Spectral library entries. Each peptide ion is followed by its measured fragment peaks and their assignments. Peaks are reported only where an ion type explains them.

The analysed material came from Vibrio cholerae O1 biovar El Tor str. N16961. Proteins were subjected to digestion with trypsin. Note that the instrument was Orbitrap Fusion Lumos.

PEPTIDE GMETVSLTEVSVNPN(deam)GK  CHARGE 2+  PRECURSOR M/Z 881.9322
104.053 ; intensité 6 [imm. M]
129.102 ; intensité 7 [y1-H2O]
161.075 ; intensité 25 [a2]
173.129 ; intensité 8 [int(TV-CO)]
189.069 ; intensité 23 [b2]
201.124 ; intensité 8 [int(TV)]
204.134 ; intensité 21 [y2]
213.087 ; intensité 23 [int(PN(deam))]
231.098 ; intensité 14 [int(ET)]
301.151 ; intensité 8 [y3-H2O]
312.155 ; intensité 7 [int(ETV-H2O)]
318.112 ; intensité 16 [b3]
319.161 ; intensité 21 [y3]
330.168 ; intensité 6 [int(ETV)]
398.204 ; intensité 25 [y4-H2O]
399.190 ; intensité 9 [y4-NH3]
401.149 ; intensité 35 [b4-H2O]
416.214 ; intensité 100 [y4]
419.158 ; intensité 15 [b4]
500.218 ; intensité 17 [b5-H2O]
513.229 ; intensité 14 [y5-NH3]
530.259 ; intensité 42 [y5]
629.331 ; intensité 10 [y6]
716.360 ; intensité 31 [y7]
815.428 ; intensité 19 [y8]
944.475 ; intensité 13 [y9]
1045.520 ; intensité 34 [y10]
1158.601 ; intensité 13 [y11]
1227.623 ; intensité 6 [y12-H2O]
1245.635 ; intensité 37 [y12]
1344.694 ; intensité 7 [y13]
Match probability: 98%